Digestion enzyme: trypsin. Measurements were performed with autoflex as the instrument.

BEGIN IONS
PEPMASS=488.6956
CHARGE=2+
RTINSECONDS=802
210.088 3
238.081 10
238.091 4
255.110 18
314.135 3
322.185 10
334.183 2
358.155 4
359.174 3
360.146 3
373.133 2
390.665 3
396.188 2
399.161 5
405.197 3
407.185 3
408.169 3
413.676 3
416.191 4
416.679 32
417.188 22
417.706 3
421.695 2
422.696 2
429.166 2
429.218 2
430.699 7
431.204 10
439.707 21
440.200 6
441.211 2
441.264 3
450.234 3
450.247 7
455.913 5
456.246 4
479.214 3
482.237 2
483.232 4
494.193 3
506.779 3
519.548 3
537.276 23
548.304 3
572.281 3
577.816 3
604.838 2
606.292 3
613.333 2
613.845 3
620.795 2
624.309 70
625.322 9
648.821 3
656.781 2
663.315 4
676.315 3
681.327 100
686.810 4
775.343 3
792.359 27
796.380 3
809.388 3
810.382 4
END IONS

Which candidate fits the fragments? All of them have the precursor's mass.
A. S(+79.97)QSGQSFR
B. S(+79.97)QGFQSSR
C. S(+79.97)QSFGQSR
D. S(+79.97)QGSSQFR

Answer: D

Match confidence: 99%
Identified fragments: 255.110 -> b3-H3PO4, 322.185 -> y2, 396.188 -> y7-H2O^2, 405.197 -> y7^2, 429.166 -> b5-H3PO4, 439.707 -> p-H3PO4^2, 450.247 -> y3, 537.276 -> y4, 606.292 -> y5-H2O, 624.309 -> y5, 663.315 -> y6-H2O, 681.327 -> y6, 792.359 -> y7-NH3, 809.388 -> y7